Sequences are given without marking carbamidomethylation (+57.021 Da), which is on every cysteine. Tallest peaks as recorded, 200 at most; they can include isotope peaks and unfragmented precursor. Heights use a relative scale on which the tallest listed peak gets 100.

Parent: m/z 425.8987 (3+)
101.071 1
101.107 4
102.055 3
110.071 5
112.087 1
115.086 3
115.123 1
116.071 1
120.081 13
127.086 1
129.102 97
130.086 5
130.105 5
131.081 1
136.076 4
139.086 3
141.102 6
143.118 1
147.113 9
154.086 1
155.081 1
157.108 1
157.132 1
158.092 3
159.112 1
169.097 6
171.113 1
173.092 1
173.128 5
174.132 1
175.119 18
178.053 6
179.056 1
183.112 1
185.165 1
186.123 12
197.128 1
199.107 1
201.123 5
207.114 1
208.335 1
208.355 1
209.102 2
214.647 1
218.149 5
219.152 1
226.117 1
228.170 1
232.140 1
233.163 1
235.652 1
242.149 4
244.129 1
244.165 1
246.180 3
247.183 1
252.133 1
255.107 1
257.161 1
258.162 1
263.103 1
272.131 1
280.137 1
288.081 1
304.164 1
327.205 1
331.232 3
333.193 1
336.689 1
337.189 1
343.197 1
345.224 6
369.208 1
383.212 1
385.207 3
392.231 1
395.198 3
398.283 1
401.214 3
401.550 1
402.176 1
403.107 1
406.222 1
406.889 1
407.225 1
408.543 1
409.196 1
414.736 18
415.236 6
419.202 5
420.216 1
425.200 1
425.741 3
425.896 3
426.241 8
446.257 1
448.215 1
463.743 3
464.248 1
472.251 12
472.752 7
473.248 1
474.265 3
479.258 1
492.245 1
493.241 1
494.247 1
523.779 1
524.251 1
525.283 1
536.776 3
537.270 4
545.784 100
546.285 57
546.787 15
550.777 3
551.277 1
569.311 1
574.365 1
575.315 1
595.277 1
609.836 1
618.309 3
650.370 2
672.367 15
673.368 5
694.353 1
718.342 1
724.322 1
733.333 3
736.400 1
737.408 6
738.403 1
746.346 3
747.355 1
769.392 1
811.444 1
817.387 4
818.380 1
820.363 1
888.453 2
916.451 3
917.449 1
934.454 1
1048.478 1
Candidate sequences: {"GKFDRPTEAVR": "confident, 99%"}
PTMs: none
Formula: C55H90N18O17
Theoretical neutral mass: 1274.6731 Da
Intensity explained: 53%
Protein: Uncharacterized protein (RAM_37930, A0A9R0P491)
Location: 10-20
Organism: Amycolatopsis mediterranei
Precursor neutral mass: 1274.674 Da
Order not fixed by the main ion series: A9-V10
Fragment annotation: Imm-K 101.107, Imm-E 102.055, Imm-R-NH3 112.087, Imm-F 120.081, int(AV-CO) 143.118, y1-H2O 157.108, y1-NH3 158.092, b2-NH3 169.097, int(AV) 171.113, y1 175.119, b2 186.123, int(PT) 199.107, y2-NH3 257.161, int(FD) 263.103, b3 333.193, y6²⁺ 336.689, y6²⁺ iso1 337.189, y3 345.224, y7-NH3²⁺ 406.222, y10³⁺ 406.889, y10³⁺ iso1 407.225, y7²⁺ 414.736, y7²⁺ iso1 415.236, int(FDR) 419.202, prec³⁺ 425.896, b4 448.215, y8²⁺ 472.251, y8²⁺ iso1 472.752, y4 474.265, b9-NH3²⁺ 493.241, y9-H2O²⁺ 536.776, y9-NH3²⁺ 537.270, y9²⁺ 545.784, y9²⁺ iso1 546.285, y9²⁺ iso2 546.787, y5 575.315, y10²⁺ 609.836, y6 672.367, y6 iso1 673.368, y7-NH3 811.444

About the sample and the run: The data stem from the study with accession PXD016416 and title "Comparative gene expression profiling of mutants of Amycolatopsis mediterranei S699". In terms of species, the sample is from Amycolatopsis mediterranei S699. Conditions of this sample: material: cells. The digestion used trypsin. Mass spectrometer used: Q Exactive.